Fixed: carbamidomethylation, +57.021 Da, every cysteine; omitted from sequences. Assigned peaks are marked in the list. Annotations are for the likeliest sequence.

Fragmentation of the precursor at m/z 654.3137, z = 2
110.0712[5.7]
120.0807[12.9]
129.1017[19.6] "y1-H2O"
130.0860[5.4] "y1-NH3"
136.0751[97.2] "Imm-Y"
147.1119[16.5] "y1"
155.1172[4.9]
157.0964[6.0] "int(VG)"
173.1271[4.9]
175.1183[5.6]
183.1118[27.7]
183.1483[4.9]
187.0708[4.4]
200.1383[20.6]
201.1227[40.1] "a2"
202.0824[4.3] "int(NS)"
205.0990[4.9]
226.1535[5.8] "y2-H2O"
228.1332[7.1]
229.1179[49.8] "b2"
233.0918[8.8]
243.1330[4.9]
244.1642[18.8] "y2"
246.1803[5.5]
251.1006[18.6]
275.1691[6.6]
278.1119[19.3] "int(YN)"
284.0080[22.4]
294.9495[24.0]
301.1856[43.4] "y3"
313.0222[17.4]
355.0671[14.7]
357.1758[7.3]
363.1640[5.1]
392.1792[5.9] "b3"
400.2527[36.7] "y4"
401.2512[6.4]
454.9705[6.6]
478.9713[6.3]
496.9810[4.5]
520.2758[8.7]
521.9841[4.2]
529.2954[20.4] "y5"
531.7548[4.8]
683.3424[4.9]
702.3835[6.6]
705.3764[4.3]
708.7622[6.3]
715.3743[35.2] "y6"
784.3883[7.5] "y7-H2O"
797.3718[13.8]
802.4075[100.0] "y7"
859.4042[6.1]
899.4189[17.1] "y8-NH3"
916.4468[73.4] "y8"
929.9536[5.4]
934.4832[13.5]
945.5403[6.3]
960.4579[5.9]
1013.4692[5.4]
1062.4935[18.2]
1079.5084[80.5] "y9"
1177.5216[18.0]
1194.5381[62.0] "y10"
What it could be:
#1 IDYNSWEVGPK (prob. 99%)
Calculated monoisotopic mass: 1306.6194 Da
Mass error: -5.0 ppm
Cleavages seen: 10 of 10
Protein: Protein AAR2 homolog (AAR2, Q9Y312)
Position in protein: 34-44
Taxon: Homo sapiens
Order not shown by the fragments: none

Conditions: Organism: Homo sapiens. The spectra were recorded with HCD fragmentation.